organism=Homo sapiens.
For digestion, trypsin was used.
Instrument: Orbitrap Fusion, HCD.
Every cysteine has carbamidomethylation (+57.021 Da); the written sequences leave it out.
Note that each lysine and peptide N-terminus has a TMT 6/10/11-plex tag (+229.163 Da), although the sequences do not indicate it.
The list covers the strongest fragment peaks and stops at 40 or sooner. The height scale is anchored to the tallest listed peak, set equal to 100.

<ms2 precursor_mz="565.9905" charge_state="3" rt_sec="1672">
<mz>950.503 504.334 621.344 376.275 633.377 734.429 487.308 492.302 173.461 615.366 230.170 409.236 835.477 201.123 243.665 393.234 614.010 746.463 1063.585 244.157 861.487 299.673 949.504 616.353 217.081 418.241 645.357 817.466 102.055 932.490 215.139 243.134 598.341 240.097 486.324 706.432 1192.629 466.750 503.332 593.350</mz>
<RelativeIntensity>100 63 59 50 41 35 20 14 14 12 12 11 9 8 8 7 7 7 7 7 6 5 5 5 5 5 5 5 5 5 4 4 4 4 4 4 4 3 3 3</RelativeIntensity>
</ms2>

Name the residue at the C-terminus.
That is lysine (K).

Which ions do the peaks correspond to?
[(376.275, "y1"), (504.334, "y2"), (633.377, "y3"), (746.463, "y4"), (861.487, "y5"), (393.234, "b1"), (492.302, "b2"), (621.344, "b3"), (734.429, "b4"), (835.477, "b5"), (950.503, "b6"), (1063.585, "b7"), (1192.629, "b8"), (486.324, "y2-H2O"), (487.308, "y2-NH3"), (244.157, "y2-NH3++"), (615.366, "y3-H2O"), (616.353, "y3-NH3"), (817.466, "b5-H2O"), (932.490, "b6-H2O"), (593.350, "a3"), (706.432, "a4"), (215.139, "int. LT"), (217.081, "int. TD"), (243.134, "int. EL"), (102.055, "Imm-E"), (230.170, "whole tag")]

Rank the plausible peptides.
YVELTDLEQK (confidence 0.99)